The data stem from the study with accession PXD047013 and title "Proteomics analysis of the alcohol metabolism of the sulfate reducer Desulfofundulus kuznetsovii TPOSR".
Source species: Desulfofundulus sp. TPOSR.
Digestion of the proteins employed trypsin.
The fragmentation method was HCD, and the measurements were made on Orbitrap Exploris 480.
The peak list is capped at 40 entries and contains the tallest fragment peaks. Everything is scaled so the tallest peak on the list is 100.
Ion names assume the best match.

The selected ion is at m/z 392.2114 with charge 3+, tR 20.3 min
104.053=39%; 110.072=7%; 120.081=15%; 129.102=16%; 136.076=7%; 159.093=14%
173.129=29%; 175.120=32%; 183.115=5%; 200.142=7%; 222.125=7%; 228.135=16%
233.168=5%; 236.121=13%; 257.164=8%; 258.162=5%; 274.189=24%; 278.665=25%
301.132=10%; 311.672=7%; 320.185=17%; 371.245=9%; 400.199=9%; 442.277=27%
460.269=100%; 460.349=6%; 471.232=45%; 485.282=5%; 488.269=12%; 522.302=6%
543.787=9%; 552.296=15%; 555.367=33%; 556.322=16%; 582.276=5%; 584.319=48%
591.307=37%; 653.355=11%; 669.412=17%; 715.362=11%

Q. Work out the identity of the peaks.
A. {"y1": 175.12, "y2": 274.19, "y3": 460.27, "y4": 591.31, "y7++": 488.27, "y8++": 552.30, "b4": 471.23, "b4++": 236.12, "b5": 584.32, "b6": 715.36, "y2-NH3": 257.16, "y3-NH3++": 222.13, "y8-NH3++": 543.79, "a5": 556.32, "int(QRD)": 400.20, "M immonium": 104.05, "W immonium": 159.09}

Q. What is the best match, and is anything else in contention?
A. AQRDIMWVR
Reliability: 0.99
Other possibilities: none found

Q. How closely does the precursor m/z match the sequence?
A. The calculated m/z comes out at 392.2098, for an error of +4.0 ppm.

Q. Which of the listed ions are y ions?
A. y1, y2, y3, y4, y7 and y8.